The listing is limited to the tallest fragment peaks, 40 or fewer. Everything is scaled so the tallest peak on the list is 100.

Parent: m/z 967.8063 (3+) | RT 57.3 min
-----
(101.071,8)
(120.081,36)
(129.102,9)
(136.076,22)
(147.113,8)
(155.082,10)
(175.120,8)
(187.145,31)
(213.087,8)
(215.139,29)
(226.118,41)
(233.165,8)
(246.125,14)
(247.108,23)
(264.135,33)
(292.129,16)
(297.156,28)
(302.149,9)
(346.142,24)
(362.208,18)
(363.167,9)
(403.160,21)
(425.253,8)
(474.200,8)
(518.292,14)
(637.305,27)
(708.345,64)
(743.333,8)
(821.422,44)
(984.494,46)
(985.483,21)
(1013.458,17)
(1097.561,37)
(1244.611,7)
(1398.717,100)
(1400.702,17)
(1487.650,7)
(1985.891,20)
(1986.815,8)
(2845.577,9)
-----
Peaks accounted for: 175.120 (y1) | 637.305 (y5) | 708.345 (y6) | 821.422 (y7) | 984.494 (y8) | 1097.561 (y9) | 1398.717 (y12) | 292.129 (b2) | 363.167 (b3) | 346.142 (b3-NH3) | 403.160 (b4-NH3) | 474.200 (b5-NH3) | 743.333 (b14-H2O 2+) | 101.071 (a1) | 264.135 (a2) | 155.082 (int. PG) | 213.087 (int. PD) | 226.118 (int. PQ) | 297.156 (int. APQ) | 302.149 (int. PGF) | 425.253 (int. PQAK) | 120.081 (imm F) | 136.076 (imm Y)
Leading candidate: QYAGAPQAKPDNFDPGFLYIAGQYNR - 0.90
Mods: none
Chemical formula: C133H189N35O39
Monoisotopic mass: 2900.3882 Da
Precursor mass error: +3.1 ppm
Intensity explained: 70%
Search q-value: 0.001
Neutral mass: 2900.397 Da
Residues whose order the peaks leave open: Q1-Y2, G4-D14, P15-F17, G22-N25

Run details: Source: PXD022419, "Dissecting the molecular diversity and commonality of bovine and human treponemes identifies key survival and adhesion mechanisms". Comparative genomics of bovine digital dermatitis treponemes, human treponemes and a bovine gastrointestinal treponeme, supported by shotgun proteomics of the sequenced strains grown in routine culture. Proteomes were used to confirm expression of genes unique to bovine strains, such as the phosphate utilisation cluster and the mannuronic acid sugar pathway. Conditions of this sample: organism: Treponema pedis; material: cell pellet. Digestion: trypsin. MS instrument: Q Exactive.